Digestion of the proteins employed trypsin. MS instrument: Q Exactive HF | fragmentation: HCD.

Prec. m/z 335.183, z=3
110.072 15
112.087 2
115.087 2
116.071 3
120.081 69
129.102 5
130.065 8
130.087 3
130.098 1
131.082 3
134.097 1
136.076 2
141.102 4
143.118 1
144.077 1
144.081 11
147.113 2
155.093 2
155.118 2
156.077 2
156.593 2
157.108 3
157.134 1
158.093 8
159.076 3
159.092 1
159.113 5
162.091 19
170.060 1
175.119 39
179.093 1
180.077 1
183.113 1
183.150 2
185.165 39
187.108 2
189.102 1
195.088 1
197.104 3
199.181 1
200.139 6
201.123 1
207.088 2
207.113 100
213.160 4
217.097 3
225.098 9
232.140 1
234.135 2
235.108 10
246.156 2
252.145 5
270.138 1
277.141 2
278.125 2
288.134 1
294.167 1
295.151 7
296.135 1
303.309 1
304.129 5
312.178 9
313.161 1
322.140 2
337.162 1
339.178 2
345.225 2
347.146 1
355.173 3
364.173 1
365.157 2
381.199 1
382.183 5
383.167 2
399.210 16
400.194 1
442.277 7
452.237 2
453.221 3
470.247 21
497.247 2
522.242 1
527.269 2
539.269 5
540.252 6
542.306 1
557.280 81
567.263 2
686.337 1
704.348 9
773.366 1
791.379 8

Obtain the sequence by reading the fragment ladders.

Precursor record: m/z 335.183 | charge 3+ | neutral mass 1002.527 Da.

The y-ion series, read from the C-terminus, with a start of 19.018 (water plus a proton):
y1 175.119: +156.101 = R
y2 312.178: +137.059 = H
y3 399.210: +87.032 = S
y4 470.247: +71.037 = A
y5 557.280: +87.033 = S
y6 704.348: +147.068 = F
y7 791.379: +87.031 = S
Going from the last y ion to the whole peptide (MH+): 212.16 = a gap that fits L/I + V (order open)

Sequence with mass gaps: [212.16]SFSASHR.

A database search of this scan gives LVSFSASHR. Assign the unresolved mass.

- LV: calculated 212.152, observed 212.16
Whole peptide: calculated 1002.525 Da, measured 1002.527.

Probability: 0.99
What each peak is:
175.119  y1+
312.178  y2+
156.593  y2++
399.210  y3+
470.247  y4+
557.280  y5+
704.348  y6+
791.379  y7+
213.160  b2+
157.108  y1-H2O+
158.093  y1-NH3+
294.167  y2-H2O+
295.151  y2-NH3+
381.199  y3-H2O+
382.183  y3-NH3+
452.237  y4-H2O+
453.221  y4-NH3+
539.269  y5-H2O+
540.252  y5-NH3+
270.138  y5-H2O++
686.337  y6-H2O+
773.366  y7-H2O+
185.165  a2+
131.082  internal-SA-CO
159.076  internal-SA
159.113  internal-VS-CO
187.108  internal-VS
197.104  internal-SH-CO
207.088  internal-SH-H2O
207.113  internal-SF-CO
217.097  internal-SF-H2O
225.098  internal-SH
235.108  internal-SF
278.125  internal-ASH-H2O
296.135  internal-ASH
304.129  internal-SFS-H2O
322.140  internal-SFS
383.167  internal-SASH
110.072  imm H
112.087  imm R-NH3
120.081  imm F